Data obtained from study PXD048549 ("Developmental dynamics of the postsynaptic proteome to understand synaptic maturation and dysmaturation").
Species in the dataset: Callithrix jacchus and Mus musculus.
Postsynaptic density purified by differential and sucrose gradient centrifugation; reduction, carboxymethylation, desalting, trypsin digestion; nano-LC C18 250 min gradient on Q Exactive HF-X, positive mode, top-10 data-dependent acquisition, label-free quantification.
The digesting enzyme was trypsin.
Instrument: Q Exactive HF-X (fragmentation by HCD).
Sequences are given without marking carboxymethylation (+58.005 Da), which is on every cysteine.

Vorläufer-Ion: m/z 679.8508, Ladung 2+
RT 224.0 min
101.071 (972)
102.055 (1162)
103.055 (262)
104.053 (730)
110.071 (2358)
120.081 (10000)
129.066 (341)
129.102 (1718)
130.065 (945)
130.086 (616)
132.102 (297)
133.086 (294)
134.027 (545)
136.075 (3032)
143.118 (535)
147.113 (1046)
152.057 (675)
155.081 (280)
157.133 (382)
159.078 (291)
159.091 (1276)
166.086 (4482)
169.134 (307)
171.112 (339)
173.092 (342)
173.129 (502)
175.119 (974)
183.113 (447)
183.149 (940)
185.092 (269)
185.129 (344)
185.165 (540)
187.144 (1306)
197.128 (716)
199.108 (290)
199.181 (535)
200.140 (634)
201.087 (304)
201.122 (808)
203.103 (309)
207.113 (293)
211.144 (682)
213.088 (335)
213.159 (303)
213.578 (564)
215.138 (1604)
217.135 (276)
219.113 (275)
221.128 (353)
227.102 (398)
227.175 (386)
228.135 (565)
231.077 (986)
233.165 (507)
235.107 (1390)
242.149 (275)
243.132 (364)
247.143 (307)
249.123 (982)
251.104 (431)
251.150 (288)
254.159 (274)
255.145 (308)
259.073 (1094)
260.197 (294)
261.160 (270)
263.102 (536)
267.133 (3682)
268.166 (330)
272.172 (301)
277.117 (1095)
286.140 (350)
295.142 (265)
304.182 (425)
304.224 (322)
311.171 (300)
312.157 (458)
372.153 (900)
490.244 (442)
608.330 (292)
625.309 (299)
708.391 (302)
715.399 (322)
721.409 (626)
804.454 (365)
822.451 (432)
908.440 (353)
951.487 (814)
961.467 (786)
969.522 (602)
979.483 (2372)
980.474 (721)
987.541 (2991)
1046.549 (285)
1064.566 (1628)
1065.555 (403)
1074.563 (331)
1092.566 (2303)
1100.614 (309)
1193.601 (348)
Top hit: CPLPRPWALTF (0.99)
PTMs: only the fixed ones
Elemental formula: C65H95N15O15S
Theoretical neutral mass: 1357.6853 Da
Intensity explained: 54%
Observed mass: 1357.687 Da
Specificity: one end was not made by the enzyme
Fragment ions:
120.081,F immonium
134.027,a_1+
157.133,int. AL-CO
159.091,W immonium
166.086,y_1+
183.149,int. PL-CO
185.129,int. AL
187.144,int. LT-CO
197.128,int. LT-H2O
211.144,int. PL
215.138,int. LT
231.077,a_2+
249.123,y_2-H2O+
254.159,int. PR
259.073,b_2+
267.133,y_2+
372.153,b_3+
490.244,b_8++
608.330,int. PRPWA
625.309,b_5+
721.409,int. PRPWAL
908.440,b_7+
951.487,a_8+
961.467,b_8-H2O+
969.522,y_8-H2O+
979.483,b_8+
987.541,y_8+
1064.566,a_9+
1074.563,b_9-H2O+
1092.566,b_9+
1100.614,y_9+
1193.601,b_10+